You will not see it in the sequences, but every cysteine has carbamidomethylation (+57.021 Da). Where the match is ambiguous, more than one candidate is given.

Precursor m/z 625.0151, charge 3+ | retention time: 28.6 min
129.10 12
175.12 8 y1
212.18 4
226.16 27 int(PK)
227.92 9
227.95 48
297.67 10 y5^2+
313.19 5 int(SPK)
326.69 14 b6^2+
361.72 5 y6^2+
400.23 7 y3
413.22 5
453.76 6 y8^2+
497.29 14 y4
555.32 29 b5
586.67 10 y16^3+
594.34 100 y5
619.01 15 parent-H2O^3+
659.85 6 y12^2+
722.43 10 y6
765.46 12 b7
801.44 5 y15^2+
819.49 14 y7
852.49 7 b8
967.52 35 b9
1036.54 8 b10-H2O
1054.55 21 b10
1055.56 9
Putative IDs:
* DRIVAPISDSPKPPPQR, confident
Modifications: none | Calculated mass: 1872.0217 Da | Error: +0.9 ppm | Intensity explained: 81% | Bond coverage: 13 of 16 | Source protein: 6-phosphogluconolactonase (Pgls, G5B7W0) | Taxon: Heterocephalus glaber | Order taken from the database: I3-A5, P15-Q16

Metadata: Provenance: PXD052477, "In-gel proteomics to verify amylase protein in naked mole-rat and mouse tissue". The study's record names Mus musculus and Heterocephalus glaber. The study asks how naked mole-rat hearts handle glycogen under anoxia and whether amylase protein is present in naked mole-rat and mouse organs. Heart, liver and brain homogenates from both species were separated by SDS-PAGE, and bands in the expected amylase size ranges were excised and analysed by proteomics to verify amylase. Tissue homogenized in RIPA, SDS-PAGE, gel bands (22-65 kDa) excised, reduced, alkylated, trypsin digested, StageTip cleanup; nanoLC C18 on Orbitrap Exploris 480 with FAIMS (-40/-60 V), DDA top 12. Conditions of this sample: extract: in-gel tryptic digest. Proteins were subjected to digestion with trypsin. Recorded with HCD fragmentation (instrument: Orbitrap Exploris 480).